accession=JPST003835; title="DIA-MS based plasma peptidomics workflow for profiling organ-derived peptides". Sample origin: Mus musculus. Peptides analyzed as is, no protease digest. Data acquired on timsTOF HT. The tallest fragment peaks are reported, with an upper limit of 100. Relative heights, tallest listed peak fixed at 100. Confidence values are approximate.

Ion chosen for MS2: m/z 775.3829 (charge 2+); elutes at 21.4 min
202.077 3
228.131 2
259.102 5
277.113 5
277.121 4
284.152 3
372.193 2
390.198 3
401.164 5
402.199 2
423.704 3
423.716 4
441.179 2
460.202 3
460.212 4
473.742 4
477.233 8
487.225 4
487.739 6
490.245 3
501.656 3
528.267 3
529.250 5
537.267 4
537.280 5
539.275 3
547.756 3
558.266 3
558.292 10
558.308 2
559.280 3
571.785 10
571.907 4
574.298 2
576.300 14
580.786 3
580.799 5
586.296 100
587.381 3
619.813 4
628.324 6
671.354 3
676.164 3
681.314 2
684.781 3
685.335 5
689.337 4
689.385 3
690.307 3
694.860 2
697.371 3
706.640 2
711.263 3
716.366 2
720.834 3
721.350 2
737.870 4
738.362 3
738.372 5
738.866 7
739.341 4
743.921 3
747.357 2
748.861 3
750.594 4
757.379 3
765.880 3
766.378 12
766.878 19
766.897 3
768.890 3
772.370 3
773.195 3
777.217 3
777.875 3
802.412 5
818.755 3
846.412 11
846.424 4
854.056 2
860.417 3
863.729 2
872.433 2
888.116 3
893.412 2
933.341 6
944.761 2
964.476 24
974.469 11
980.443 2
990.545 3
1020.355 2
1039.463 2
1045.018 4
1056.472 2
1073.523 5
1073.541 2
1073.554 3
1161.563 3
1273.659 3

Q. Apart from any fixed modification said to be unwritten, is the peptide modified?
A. Modifications to report: none.

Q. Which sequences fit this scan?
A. RENSVPYQVSLNSG, probability 99%

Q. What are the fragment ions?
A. 277.113 (y(3) +NSG), 390.198 (y(4) +L), 477.233 (y(5) +S), 576.300 (y(6) +V), 964.476 (y(9) +PYQ), 487.225 (b(4)), 586.296 (b(5) +V), 846.412 (b(7) +PY), 423.704 (b(7)++), 974.469 (b(8) +Q), 487.739 (b(8)++), 1073.541 (b(9) +V), 537.267 (b(9)++), 580.786 (b(10)++ +S), 1273.659 (b(11) +L), 737.870 (b(13)++ +NS), 259.102 (y(3)-H2O), 460.202 (y(5)-NH3), 558.292 (y(6)-H2O), 559.280 (y(6)-NH3), 528.267 (b(9)-H2O++), 571.785 (b(10)-H2O++), 628.324 (b(11)-H2O++), 766.378 (parent-H2O++), 766.878 (parent-NH3++), 402.199 (internal SLNS), 738.372 (b(13)++ isotope), 738.866 (b(13)++ 2nd isotope)

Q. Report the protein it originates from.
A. Trypsin-4 (Try4, Q9R0T7), residues 31 to 44; number of other genes with the same peptide: 4.

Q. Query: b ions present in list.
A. b4, b5, b7, b8, b9, b10, b11 and b13.

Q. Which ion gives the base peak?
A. It is b(5) at m/z 586.296: the first 5 residues (RENSV), charge 1+.